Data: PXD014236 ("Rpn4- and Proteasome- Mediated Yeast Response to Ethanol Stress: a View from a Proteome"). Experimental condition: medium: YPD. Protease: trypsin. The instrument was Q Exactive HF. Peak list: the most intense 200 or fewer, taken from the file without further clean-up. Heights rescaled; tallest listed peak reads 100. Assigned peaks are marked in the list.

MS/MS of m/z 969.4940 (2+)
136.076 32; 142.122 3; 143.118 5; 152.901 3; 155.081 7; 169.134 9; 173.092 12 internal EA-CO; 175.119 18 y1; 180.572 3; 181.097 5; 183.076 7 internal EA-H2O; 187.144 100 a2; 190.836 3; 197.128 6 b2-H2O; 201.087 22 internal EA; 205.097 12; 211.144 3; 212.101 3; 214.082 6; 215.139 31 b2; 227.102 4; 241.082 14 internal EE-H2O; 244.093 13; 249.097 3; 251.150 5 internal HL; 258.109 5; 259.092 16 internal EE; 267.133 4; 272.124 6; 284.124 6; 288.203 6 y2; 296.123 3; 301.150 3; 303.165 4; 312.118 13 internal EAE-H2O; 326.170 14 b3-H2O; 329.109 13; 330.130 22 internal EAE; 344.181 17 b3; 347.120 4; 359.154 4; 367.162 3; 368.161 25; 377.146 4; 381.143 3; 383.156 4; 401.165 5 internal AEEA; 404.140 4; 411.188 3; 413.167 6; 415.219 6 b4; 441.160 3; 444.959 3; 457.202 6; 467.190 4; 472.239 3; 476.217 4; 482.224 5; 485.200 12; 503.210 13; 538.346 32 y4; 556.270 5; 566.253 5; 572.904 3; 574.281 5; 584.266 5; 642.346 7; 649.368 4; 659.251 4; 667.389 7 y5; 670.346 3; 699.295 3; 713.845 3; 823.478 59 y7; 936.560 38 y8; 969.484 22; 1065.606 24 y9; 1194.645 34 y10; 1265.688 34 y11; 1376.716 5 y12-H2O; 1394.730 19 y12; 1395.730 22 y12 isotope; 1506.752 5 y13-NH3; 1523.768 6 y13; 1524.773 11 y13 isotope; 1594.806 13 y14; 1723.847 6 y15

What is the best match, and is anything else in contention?
1) TIEAEEAEEIGVEHLLR, secure

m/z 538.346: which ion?
Assignment for m/z 538.346: y4, i.e. the last 4 residues (HLLR), charge 1+.